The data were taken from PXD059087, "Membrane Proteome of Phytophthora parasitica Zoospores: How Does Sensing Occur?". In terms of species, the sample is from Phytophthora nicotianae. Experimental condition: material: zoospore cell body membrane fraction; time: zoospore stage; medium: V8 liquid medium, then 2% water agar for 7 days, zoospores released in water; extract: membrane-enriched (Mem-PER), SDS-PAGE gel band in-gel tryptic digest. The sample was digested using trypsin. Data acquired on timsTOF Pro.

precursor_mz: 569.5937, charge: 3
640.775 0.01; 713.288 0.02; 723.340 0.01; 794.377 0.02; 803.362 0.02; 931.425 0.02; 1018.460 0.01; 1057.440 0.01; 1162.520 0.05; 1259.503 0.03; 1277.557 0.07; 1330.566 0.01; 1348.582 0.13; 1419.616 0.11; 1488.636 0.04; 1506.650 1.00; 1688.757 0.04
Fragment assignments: y9 at 1018.460 | y11 +GS at 1162.520 | y13 +AD at 1348.582 | y14 +A at 1419.616 | y15 +S at 1506.650 | y16++ +V at 803.362 | y13-H2O at 1330.566 | y15-H2O at 1488.636
Rank 1: TVSAADGSTHAC[Carbamidomethyl]VSDTK
Confidence: 90%
Modifications: carbamidomethylation on C12
Elemental formula: C67H111N21O29S
Theoretical neutral mass: 1705.7577 Da
Precursor mass error: +0.9 ppm
Share of listed intensity explained: 85%
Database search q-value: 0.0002
Measured neutral mass: 1705.759 Da
Termini: one end was not made by the enzyme
Stretches of unproven order: A5-D6, G7-S8, T9-K17